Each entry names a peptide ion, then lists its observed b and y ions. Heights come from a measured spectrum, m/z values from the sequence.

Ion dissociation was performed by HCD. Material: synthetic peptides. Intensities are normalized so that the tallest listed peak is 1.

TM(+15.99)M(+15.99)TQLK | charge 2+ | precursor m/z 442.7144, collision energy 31
147.113 0.812 (y1)
249.090 0.410 (b2)
260.197 0.278 (y2)
388.255 0.100 (y3)
392.191 0.159 (y6++)
489.303 0.272 (y4)
497.173 0.068 (b4)
625.232 0.091 (b5)
636.339 1.000 (y5)
738.316 0.046 (b6)
783.374 0.176 (y6)

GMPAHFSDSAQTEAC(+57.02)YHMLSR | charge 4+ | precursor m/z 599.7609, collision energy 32
175.119 0.313 (y1)
189.069 0.700 (b2)
262.151 0.409 (y2)
286.122 0.081 (b3)
322.171 0.325 (y5++)
322.814 0.008 (y7+++)
357.159 0.053 (b4)
375.235 0.434 (y3)
403.703 0.132 (y6++)
423.190 0.089 (y10+++)
465.692 0.010 (b9++)
483.718 0.431 (y7++)
494.218 0.129 (b5)
506.276 0.797 (y4)
519.236 1.000 (y8++)
565.240 0.013 (b11++)
583.758 0.433 (y9++)
615.764 0.003 (b12++)
634.282 0.917 (y10++)
641.286 0.077 (b6)
643.334 0.841 (y5)
680.628 0.446 (y17+++)
698.311 0.388 (y11++)
704.307 0.190 (y18+++)
728.318 0.021 (b7)
733.829 0.051 (y12++)
736.658 0.390 (y19+++)
777.345 0.125 (y13++)
806.398 0.516 (y6)
834.859 0.060 (y14++)
843.345 0.147 (b8)
878.375 0.113 (y15++)
930.377 0.176 (b9)
951.909 0.171 (y16++)
966.428 0.464 (y7)
1001.415 0.143 (b10)
1020.439 0.084 (y17++)
1037.466 0.606 (y8)
1111.459 0.003 (b20++)
1129.473 0.022 (b11)
1166.508 0.297 (y9)
1267.556 0.198 (y10)
1359.563 0.007 (b13)
1395.614 0.029 (y11)
1466.651 0.003 (y12)

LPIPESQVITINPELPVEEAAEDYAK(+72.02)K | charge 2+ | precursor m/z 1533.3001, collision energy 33
211.144 0.326 (b2)
347.229 0.571 (y2)
418.266 0.319 (y3)
864.483 0.434 (b8)
896.436 0.231 (y7)
1225.558 0.242 (y10)
1421.679 1.000 (y12)
1760.859 0.450 (y15)

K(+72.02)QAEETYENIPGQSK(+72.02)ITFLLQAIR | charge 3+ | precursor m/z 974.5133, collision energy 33
175.119 0.414 (y1)
329.182 0.187 (b2)
359.240 0.106 (y3)
400.219 0.146 (b3)
487.299 0.181 (y4)
600.383 0.227 (y5)
658.304 0.154 (b5)
713.467 0.085 (y6)
759.352 0.186 (b6)
822.478 0.700 (y14++)
860.535 0.214 (y7)
922.415 0.117 (b7)
961.583 0.860 (y8)
1074.667 0.638 (y9)
1165.501 0.193 (b9)
1274.783 0.196 (y10)
1278.585 0.234 (b10)
1361.815 0.443 (y11)
1546.895 0.149 (y13)
1643.948 1.000 (y14)

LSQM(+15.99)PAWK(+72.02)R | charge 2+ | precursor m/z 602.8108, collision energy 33
175.119 0.106 (y1)
201.123 0.061 (b2)
329.182 0.084 (b3)
365.206 0.102 (y5++)
375.235 0.063 (y2)
438.723 0.013 (y6++)
476.217 0.061 (b4)
502.753 0.048 (y7++)
561.314 0.117 (y3)
632.351 0.058 (y4)
729.404 1.000 (y5)
876.440 0.162 (y6)
1004.498 0.041 (y7)
1091.530 0.043 (y8)

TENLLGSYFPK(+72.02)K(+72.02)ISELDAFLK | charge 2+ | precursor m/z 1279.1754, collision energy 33
147.113 0.088 (y1)
231.098 0.493 (b2)
260.197 0.134 (y2)
345.140 1.000 (b3)
407.265 0.128 (y3)
458.225 0.466 (b4)
478.302 0.179 (y4)
571.309 0.063 (b5)
593.329 0.164 (y5)
628.330 0.038 (b6)
706.413 0.152 (y6)
715.362 0.051 (b7)
766.932 0.042 (y12++)
835.456 0.098 (y7)
922.488 0.402 (y8)
1025.494 0.042 (b9)
1035.572 0.209 (y9)
1235.688 0.152 (y10)
1435.804 0.042 (y11)
1532.857 0.572 (y12)
1679.925 0.188 (y13)
1842.989 0.033 (y14)
1930.021 0.049 (y15)
1987.042 0.078 (y16)

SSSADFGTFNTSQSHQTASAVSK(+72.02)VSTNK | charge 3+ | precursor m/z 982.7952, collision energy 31
131.081 0.201 (y2++)
147.113 0.079 (y1)
175.071 0.474 (b2)
225.121 0.012 (y4++)
261.156 0.288 (y2)
262.103 0.299 (b3)
333.140 0.230 (b4)
362.203 0.347 (y3)
448.167 0.509 (b5)
449.235 1.000 (y4)
467.764 0.007 (y8++)
548.304 0.407 (y5)
595.236 0.194 (b6)
652.257 0.088 (b7)
748.420 0.218 (y6)
753.305 0.108 (b8)
765.400 0.023 (y14++)
808.916 0.015 (y15++)
835.452 0.548 (y7)
872.945 0.031 (y16++)
892.380 0.018 (b17++)
900.373 0.020 (b9)
916.461 0.167 (y17++)
934.520 0.098 (y8)
966.985 0.130 (y18++)
1005.557 0.113 (y9)
1006.933 0.007 (b20++)
1014.416 0.008 (b10)
1024.006 0.194 (y19++)
1092.589 0.182 (y10)
1097.540 0.237 (y20++)
1148.064 0.043 (y21++)
1163.627 0.188 (y11)
1176.575 0.420 (y22++)
1202.496 0.005 (b12)
1250.109 0.082 (y23++)
1264.674 0.199 (y12)
1307.623 0.047 (y24++)
1343.141 0.014 (y25++)
1343.615 0.088 (b26++)
1386.657 0.015 (y26++)
1392.733 0.079 (y13)
1400.636 0.029 (b27++)
1529.792 0.023 (y14)
1616.824 0.068 (y15)
1932.962 0.009 (y18)